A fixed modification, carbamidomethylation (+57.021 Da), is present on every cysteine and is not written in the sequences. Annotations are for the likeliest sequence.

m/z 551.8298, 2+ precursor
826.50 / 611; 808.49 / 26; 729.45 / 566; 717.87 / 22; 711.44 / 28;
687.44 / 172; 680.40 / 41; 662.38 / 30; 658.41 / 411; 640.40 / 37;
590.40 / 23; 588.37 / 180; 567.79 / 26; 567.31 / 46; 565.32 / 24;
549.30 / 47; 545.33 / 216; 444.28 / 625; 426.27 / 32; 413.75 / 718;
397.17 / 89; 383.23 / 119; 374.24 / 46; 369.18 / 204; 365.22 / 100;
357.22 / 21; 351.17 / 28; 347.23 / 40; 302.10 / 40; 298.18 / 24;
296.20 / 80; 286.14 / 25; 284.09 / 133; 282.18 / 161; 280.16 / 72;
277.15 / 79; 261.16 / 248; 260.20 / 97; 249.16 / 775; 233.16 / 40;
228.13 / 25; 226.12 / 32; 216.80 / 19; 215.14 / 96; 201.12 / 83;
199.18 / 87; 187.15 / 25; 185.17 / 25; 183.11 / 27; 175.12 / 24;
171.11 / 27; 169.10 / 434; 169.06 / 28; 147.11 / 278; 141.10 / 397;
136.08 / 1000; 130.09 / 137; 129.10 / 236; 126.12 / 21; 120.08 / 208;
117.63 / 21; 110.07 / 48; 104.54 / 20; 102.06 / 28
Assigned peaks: 147.11 y1+ +K | 260.20 y2+ +I | 347.23 y3+ +S | 444.28 y4+ +P | 545.33 y5+ +T | 658.41 y6+ +L | 729.45 y7+ +A | 826.50 y8+ +P | 413.75 y8++ | 277.15 b2+ +LY | 129.10 y1-H2O+ | 130.09 y1-NH3+ | 426.27 y4-H2O+ | 640.40 y6-H2O+ | 711.44 y7-H2O+ | 808.49 y8-H2O+ | 249.16 a2+ | 141.10 int. PA-CO | 169.10 int. PA | 183.11 int. SI-H2O | 201.12 int. SI | 215.14 int. LT | 280.16 int. PSI-H2O | 282.18 int. PAL | 286.14 int. TPS | 298.18 int. PSI | 383.23 int. PALT | 567.31 int. PALTPS | 136.08 Y immonium
Proposed peptide: LYPALTPSIK (prob. 0.99)
Modifications: none | Calculated monoisotopic mass: 1101.6434 Da | Precursor mass error: +1.5 ppm | Explained intensity: 77% | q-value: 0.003 | Peptide ends: one end was not made by the enzyme | Stretches of unproven order: L1-Y2

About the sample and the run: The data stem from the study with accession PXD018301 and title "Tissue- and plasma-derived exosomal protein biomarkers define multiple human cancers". Species listed for the study: Homo sapiens and Mus musculus. The study profiles the proteome of exosomes and exomeres from cancer cell lines, tissue explants, plasma and other bodily fluids to find pan-exosome markers and cancer-specific exosomal protein biomarkers. Sample details: strain: AsPC-1 (pancreatic cancer cell line); material: exosomes from cell culture supernatant; extract: sequential ultracentrifugation, tryptic digest. Digestion protease: trypsin. Fragmentation method: HCD.